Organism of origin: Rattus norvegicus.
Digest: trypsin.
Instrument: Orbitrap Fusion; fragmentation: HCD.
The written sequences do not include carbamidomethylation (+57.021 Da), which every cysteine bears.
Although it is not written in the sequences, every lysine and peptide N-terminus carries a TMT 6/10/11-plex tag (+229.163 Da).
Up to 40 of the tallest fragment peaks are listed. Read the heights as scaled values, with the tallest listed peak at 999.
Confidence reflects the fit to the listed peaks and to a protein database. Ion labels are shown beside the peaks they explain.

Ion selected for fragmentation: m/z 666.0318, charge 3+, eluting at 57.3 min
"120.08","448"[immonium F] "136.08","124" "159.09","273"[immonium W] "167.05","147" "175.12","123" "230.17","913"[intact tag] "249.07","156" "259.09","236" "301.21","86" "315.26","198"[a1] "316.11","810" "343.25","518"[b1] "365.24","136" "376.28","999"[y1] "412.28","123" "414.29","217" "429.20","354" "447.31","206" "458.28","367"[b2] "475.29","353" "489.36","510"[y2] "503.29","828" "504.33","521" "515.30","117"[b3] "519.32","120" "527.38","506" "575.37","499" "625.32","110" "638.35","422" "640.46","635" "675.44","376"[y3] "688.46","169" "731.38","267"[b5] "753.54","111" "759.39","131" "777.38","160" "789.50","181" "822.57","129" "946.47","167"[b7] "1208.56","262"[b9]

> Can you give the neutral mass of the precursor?
Neutral mass: 1995.074 Da; formula: (m/z − 1.00728) × 3.

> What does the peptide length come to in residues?
Its length is 13 residues.

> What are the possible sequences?
LDGTDTNFDIWIK
Confidence: near certain, 99%

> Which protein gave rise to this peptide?
Protein SGT1 homolog (Sugt1, B0BN85), residues 108 to 120.

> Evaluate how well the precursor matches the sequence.
With a calculated m/z of 666.0312, the error comes to +0.8 ppm.

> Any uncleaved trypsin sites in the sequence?
The peptide contains none.